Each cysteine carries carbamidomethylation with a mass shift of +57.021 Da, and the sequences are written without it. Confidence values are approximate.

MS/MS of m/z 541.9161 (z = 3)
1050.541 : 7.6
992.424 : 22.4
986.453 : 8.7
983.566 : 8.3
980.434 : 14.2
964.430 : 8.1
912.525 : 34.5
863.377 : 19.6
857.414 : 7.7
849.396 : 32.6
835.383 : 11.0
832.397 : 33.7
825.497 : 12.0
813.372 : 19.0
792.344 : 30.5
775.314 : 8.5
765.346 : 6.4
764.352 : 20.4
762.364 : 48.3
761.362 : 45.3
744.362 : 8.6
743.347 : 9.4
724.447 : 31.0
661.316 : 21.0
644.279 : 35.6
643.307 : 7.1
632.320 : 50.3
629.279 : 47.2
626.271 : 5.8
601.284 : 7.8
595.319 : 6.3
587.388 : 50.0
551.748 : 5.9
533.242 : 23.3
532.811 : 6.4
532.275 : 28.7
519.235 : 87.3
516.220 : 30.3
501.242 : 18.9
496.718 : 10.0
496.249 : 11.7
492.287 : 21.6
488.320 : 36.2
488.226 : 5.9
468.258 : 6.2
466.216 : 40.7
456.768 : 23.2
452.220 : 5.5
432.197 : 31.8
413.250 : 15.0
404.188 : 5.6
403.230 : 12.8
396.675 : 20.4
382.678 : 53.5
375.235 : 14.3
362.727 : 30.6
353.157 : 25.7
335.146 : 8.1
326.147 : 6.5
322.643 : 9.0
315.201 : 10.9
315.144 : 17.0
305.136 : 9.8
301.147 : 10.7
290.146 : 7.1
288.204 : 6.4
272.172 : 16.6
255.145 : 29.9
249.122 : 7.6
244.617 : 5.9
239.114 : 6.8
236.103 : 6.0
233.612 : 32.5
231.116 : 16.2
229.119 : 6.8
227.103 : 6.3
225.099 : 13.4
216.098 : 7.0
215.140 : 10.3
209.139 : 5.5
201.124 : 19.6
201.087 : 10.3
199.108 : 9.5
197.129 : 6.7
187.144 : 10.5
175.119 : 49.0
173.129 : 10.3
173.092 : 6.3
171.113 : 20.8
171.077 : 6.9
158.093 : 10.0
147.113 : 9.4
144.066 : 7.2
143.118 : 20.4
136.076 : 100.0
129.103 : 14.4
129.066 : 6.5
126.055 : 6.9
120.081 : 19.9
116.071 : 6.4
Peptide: HRGDYYAEISCPR, 99%
Monoisotopic mass: 1622.7260 Da | Error: +0.3 ppm | Explained intensity: 40% | Cleavages seen: 8 of 12 | Observed mass: 1622.726 Da
Annotation: imm. Y (136.076), y1-NH3 (158.093), y1 (175.119), b4-NH3²⁺ (225.099), b4²⁺ (233.612), y2-NH3 (255.145), y2 (272.172), b5²⁺ (315.144), b6²⁺ (396.675), b4 (466.216), b8²⁺ (496.718), y4 (519.235), a5 (601.284), b5 (629.279), y5 (632.320), y6-H2O (743.347), y6 (761.362), a6 (764.352), b6-NH3 (775.314), b6 (792.344), y7 (832.397), a7 (835.383), b7 (863.377), a8 (964.430), b8 (992.424)
Apparently also in the isolation window: VASTHVLSLR [z=2] - b2 (171.113), y2 (288.204), y3 (375.235), y4 (488.320), b5 (496.249), y5 (587.388), b6 (595.319), y6 (724.447), y7 (825.497), y8 (912.525), y9 (983.566)

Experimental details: Protein cleavage by trypsin. Peptides were fragmented with HCD.